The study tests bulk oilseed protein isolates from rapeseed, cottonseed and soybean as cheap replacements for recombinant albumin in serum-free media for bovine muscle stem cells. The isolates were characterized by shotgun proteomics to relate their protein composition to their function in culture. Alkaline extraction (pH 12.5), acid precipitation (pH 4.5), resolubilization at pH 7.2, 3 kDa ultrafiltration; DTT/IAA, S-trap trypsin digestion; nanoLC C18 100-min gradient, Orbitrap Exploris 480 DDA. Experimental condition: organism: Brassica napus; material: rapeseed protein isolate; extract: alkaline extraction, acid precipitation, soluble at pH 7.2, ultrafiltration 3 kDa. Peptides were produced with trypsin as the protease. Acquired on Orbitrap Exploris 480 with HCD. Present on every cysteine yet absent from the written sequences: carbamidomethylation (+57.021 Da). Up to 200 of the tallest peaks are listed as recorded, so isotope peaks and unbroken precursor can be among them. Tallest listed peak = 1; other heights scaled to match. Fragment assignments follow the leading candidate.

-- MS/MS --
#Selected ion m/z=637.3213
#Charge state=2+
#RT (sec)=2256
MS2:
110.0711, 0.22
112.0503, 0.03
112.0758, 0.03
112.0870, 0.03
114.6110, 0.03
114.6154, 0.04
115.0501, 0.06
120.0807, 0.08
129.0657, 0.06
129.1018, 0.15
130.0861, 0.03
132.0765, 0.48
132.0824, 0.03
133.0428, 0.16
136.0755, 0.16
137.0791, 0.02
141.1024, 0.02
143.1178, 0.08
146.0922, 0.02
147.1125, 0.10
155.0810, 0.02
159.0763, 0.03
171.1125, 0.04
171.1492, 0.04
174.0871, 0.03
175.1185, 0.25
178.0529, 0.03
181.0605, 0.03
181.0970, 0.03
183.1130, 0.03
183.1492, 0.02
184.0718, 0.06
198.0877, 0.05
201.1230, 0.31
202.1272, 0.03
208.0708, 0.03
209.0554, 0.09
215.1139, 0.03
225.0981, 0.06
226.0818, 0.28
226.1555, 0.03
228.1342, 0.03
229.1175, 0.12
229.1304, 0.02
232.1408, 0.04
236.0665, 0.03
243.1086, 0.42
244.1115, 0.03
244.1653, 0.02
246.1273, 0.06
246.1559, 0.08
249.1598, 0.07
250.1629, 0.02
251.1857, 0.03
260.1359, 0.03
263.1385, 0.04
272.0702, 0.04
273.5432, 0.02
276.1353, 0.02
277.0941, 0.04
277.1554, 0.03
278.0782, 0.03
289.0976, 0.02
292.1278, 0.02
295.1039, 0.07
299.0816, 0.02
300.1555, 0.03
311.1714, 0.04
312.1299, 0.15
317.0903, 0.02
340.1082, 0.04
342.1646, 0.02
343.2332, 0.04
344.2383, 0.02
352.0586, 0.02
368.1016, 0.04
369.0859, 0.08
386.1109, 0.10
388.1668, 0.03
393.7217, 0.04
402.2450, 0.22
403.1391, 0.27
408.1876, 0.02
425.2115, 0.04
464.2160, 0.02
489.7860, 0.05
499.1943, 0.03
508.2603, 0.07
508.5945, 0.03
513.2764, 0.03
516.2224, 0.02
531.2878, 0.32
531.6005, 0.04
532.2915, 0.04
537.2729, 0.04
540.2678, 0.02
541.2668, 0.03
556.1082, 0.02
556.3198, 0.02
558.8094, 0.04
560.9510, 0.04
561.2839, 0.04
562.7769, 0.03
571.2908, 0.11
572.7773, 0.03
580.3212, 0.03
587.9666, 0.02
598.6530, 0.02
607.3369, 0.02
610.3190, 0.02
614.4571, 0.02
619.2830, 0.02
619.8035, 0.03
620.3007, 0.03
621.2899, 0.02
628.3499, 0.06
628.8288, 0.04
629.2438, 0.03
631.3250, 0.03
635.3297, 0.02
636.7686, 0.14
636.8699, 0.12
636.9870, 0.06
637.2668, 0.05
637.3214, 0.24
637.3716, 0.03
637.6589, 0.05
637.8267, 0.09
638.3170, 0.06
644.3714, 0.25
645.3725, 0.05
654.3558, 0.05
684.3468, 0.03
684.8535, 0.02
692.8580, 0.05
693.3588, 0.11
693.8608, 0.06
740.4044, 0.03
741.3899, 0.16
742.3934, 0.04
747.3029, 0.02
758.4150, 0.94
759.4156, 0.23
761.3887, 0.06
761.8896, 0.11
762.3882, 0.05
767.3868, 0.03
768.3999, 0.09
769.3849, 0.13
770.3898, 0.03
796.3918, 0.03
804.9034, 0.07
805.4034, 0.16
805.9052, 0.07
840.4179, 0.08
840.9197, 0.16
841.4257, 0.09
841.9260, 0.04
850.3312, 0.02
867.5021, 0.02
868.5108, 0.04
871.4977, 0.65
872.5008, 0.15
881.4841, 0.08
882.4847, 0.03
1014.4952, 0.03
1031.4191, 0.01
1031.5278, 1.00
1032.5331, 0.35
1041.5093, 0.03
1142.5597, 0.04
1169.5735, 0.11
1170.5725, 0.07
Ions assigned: 175.1185 -> y1, 246.1559 -> y2, 402.2450 -> y3, 531.2878 -> y4, 644.3714 -> y5, 758.4150 -> y6, 871.4977 -> y7, 1031.5278 -> y8, 243.1086 -> b2, 403.1391 -> b3, 516.2224 -> b4, 229.1304 -> y2-NH3, 513.2764 -> y4-H2O, 740.4044 -> y6-H2O, 741.3899 -> y6-NH3, 1014.4952 -> y8-NH3, 1142.5597 -> y9-NH3, 571.2908 -> y9-H2O²⁺, 225.0981 -> b2-H2O, 226.0818 -> b2-NH3, 386.1109 -> b3-NH3, 499.1943 -> b4-NH3, 215.1139 -> a2, 637.3214 -> prec²⁺, 228.1342 -> int. IN, 289.0976 -> int. QC, 388.1668 -> int. CIN, 112.0870 -> immonium R-NH3, 133.0428 -> immonium C(cam), 244.1115 -> b2 iso1, 532.2915 -> y4 iso1, 637.8267 -> prec²⁺ iso1, 645.3725 -> y5 iso1, 742.3934 -> y6-NH3 iso1, 759.4156 -> y6 iso1, 872.5008 -> y7 iso1, 1032.5331 -> y8 iso1
What it could be:
- NQCINLEK[Formyl]AR	90%
Mods: formylation on K8
Elemental formula: C51H88N18O18S
Precursor mass error: +2.8 ppm
Bonds covered: 8 of 9
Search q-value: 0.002
Precursor neutral mass: 1272.628 Da